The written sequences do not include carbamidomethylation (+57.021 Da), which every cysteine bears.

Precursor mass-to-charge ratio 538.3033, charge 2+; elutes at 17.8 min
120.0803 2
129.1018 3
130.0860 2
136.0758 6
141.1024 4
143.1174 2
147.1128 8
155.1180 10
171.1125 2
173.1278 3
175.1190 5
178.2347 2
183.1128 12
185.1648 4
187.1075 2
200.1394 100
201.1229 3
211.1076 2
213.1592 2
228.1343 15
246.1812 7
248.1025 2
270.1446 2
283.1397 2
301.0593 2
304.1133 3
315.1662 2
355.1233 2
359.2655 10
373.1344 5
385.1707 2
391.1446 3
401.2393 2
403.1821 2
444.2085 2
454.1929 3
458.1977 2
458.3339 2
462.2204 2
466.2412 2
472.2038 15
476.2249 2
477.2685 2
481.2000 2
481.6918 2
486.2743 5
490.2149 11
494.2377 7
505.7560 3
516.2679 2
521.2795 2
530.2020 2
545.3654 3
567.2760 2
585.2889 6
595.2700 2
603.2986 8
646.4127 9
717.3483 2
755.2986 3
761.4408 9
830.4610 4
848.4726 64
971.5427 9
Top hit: NISDTSVIVK - confident, 99%
Chemical formula: C46H82N12O17; Theoretical neutral mass: 1074.5921 Da; Precursor mass error: -0.0 ppm; Explained intensity: 65%; Bonds covered: 8 of 9; Specificity: one end was not made by the enzyme; Order taken from the database: N1-I2
Explained peaks: y1 at 147.1128, y2 at 246.1812, y3 at 359.2655, y4 at 458.3339, y5 at 545.3654, y6 at 646.4127, y7 at 761.4408, y8 at 848.4726, b2 at 228.1343, b3 at 315.1662, b7 at 717.3483, y1-H2O at 129.1018, y1-NH3 at 130.0860, y8-H2O at 830.4610, b2-NH3 at 211.1076, a2 at 200.1394, int IS-CO at 173.1278, int IS-H2O at 183.1128, int VI-CO at 185.1648, int SV at 187.1075, int IS at 201.1229, int VI at 213.1592, int SDT at 304.1133, int SDTS at 391.1446, int TSVI at 401.2393, int DTSV at 403.1821

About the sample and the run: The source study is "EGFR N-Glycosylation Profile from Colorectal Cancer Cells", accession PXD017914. The sample under study is from Homo sapiens. Enzyme used for proteolysis: trypsin. Fragmentation was carried out by HCD, with Orbitrap Fusion as the instrument.